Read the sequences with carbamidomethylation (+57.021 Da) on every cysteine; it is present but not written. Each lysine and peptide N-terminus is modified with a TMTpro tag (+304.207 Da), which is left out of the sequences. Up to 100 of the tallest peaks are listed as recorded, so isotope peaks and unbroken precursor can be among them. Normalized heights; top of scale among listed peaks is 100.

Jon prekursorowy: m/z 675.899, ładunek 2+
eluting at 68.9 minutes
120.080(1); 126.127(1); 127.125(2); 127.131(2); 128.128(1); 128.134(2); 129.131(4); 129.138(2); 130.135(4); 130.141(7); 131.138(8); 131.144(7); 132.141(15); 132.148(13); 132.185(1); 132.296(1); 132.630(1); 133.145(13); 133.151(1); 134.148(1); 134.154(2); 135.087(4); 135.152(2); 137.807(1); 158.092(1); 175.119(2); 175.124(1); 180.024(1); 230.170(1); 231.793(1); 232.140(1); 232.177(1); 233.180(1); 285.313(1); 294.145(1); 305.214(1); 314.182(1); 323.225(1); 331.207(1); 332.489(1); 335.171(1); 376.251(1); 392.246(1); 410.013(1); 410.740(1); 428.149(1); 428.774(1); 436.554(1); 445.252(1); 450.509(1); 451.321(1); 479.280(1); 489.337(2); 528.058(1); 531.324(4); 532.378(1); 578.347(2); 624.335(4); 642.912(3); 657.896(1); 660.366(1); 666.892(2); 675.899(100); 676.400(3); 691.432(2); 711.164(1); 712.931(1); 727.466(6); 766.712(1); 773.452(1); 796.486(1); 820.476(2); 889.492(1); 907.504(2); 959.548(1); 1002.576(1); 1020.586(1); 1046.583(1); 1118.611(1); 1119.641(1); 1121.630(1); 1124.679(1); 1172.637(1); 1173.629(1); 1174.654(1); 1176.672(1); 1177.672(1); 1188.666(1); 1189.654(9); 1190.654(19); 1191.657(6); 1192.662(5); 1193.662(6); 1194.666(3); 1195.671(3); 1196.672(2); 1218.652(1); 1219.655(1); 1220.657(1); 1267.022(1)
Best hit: SSVLESLVGR, firm, 99%
Chemical formula: C52[13C]7H104N14[15N]2O19
Explained intensity: 68%
Cleavages seen: 9 of 9
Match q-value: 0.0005
Species: Mus musculus
Measured neutral mass: 1349.783 Da
Explained peaks: tag reporter 126.127, tag reporter 127.125, tag reporter 127.131, tag reporter 128.128, tag reporter 128.134, tag reporter 129.131, tag reporter 129.138, tag reporter 130.135, tag reporter 130.141, tag reporter 131.138, tag reporter 131.144, tag reporter 132.141, tag reporter 132.148, tag reporter 133.145, tag reporter 133.151, tag reporter 134.148, tag reporter 134.154, tag reporter 135.152, y1-NH3 158.092, y1 175.119, y2 232.140, intact tag 305.214, y3-NH3 314.182, y3 331.207, b1 392.246, b2 479.280, y5 531.324, b3 578.347, y6 660.366, precursor-H2O++ 666.892, precursor++ 675.899, precursor++ isotope 676.400, b4 691.432, y7 773.452, b5 820.476, b6-H2O 889.492, b6 907.504, y9 959.548, b7-H2O 1002.576, b7 1020.586, b9 1176.672, b9 isotope 1177.672

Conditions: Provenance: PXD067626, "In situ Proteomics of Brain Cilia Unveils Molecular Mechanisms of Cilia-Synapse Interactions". The sample comes from Mus musculus. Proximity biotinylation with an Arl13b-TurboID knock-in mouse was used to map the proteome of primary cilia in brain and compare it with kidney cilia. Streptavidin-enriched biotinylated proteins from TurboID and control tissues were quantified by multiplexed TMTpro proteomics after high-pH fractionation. Experimental condition: extract: streptavidin-enriched biotinylated proteins; fraction: fraction 10. Cleaved with trypsin. The peptide ions were fragmented by HCD.